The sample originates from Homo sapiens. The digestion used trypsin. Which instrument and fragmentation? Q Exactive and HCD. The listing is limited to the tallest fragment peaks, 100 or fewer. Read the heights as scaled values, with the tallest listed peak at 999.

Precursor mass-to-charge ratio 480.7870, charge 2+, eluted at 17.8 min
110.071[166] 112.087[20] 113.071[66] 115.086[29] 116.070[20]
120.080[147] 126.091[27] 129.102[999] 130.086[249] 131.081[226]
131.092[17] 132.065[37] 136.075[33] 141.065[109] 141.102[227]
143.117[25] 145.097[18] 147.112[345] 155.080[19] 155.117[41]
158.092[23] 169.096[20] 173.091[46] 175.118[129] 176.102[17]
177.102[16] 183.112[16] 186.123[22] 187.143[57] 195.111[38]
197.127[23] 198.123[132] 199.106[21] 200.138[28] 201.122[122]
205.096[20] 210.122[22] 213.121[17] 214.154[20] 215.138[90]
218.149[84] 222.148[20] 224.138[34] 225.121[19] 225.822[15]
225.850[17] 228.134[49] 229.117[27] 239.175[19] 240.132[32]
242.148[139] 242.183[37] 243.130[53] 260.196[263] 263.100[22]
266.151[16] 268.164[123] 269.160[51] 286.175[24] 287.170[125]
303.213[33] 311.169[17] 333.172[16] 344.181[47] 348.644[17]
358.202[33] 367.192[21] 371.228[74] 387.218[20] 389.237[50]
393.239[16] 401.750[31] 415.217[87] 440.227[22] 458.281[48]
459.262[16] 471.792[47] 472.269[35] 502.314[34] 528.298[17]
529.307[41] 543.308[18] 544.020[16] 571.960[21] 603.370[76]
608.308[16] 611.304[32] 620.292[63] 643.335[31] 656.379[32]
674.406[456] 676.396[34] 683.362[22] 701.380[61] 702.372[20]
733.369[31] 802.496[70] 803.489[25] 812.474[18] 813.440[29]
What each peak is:
- y1 +K, 147.11
- y2 +L, 260.20
- y3 +E, 389.24
- y4 +I, 502.31
- y5 +T, 603.37
- y6 +A, 674.41
- y7 +K, 802.50
- y7^2, 401.75
- b2 +(cam)-TK, 287.17
- b3 +A, 358.20
- b4 +T, 459.26
- b6 +IE, 701.38
- y1-18, 129.10
- y1-17, 130.09
- y2-18, 242.18
- y3-18, 371.23
- y7-17^2, 393.24
- b2-18, 269.16
- b6-18, 683.36
- a1, 131.08
- p-17^2, 472.27
- internal ATI-18, 268.16
- internal ATI, 286.18
- internal TIE, 344.18
- internal ATIE, 415.22
First choice: (cam)-TKATIELK (prob. 0.85); alternatively something else (prob. 0.15)
Elemental formula: C42H77N11O14 | Precursor error: -5.9 ppm | Cleavages seen: 7 of 7 | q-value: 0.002 | Taxon: Homo sapiens | Measured neutral mass: 959.559 Da | Order not shown by the fragments: none